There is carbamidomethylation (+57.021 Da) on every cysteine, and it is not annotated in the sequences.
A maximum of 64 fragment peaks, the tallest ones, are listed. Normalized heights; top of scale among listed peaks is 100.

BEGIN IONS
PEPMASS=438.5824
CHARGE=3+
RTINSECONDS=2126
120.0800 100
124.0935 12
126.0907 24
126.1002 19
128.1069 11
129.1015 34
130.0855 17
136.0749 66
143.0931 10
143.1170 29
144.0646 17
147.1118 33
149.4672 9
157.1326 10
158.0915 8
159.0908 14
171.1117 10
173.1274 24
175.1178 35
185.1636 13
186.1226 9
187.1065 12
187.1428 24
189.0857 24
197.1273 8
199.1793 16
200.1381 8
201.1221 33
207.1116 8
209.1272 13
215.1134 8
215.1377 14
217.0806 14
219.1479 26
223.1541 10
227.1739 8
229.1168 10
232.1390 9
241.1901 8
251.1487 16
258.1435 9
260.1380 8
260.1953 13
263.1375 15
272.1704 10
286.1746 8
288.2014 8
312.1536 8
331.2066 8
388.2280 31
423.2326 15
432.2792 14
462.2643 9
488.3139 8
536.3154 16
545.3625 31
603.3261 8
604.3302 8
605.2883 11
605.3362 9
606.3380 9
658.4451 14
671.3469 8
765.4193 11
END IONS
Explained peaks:
175.1178	y1 +R
232.1390	y2 +G
331.2066	y3 +V
388.2280	y4 +G
251.1487	b2 +HI
423.2326	b4 +TA
536.3154	b5 +I
158.0915	y1-NH3
215.1134	y2-NH3
223.1541	a2
286.1746	int. ITA
136.0749	imm(Y)
Possible identities:
- HITAIYNLGVGR, probability 0.99
Formula: C59H96N18O16
Calculated monoisotopic mass: 1312.7252 Da
Mass error: +0.2 ppm
Share of listed intensity explained: 22%
Bonds covered: 7 of 11
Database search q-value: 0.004
Measured neutral mass: 1312.725 Da

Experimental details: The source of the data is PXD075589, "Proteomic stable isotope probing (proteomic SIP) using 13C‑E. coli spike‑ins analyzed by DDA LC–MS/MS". Conditions of this sample: organism: mouse gut microbiome with Escherichia coli spike-in; material: feces peptides spiked with E. coli peptides; treatment: 13C-labeled E. coli peptide spike-in; dose: 50 atom% 13C. enzyme=trypsin. The instrument was Orbitrap Fusion, and the fragmentation method was HCD.